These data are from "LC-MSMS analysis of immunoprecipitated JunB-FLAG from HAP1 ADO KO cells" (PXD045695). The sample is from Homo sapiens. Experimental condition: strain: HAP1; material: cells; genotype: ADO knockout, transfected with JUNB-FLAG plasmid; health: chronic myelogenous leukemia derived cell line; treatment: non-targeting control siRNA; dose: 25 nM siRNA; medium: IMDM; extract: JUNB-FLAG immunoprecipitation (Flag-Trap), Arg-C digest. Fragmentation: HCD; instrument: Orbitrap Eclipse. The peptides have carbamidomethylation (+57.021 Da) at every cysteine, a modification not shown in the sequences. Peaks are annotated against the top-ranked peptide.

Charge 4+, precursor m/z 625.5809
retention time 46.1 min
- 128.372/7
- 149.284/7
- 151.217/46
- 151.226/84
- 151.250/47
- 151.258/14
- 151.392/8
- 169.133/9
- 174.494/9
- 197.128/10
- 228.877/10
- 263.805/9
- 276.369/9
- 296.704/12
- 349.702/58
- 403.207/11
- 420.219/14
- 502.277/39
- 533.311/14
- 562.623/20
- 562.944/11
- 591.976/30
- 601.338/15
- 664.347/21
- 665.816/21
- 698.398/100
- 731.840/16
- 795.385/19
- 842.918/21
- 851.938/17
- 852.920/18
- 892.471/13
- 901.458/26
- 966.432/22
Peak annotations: 169.133 [internal-VP-28] | 197.128 [internal-VP] | 349.702 [y6^2+] | 403.207 [y3] | 502.277 [y4] | 601.338 [y5] | 665.816 [b11^2+] | 698.398 [y6] | 795.385 [b13^2+] | 842.918 [b14-18^2+] | 851.938 [b14^2+] | 901.458 [b15^2+] | 966.432 [b8]
Sequence: MRSFSEVELHNMKLVPVVNNR (probable, 90%)
Modifications: none | Elemental formula: C108H179N33O31S2 | Calculated monoisotopic mass: 2498.2886 Da | Precursor error: +2.3 ppm | Backbone bonds with an ion: 8 of 20 | From protein: Dystroglycan 1 (DAG1, Q14118) | Protein positions: 214-234 | Species: Homo sapiens | Order not shown by the fragments: M1-E8, L9-N11, M12-K13, N19-R21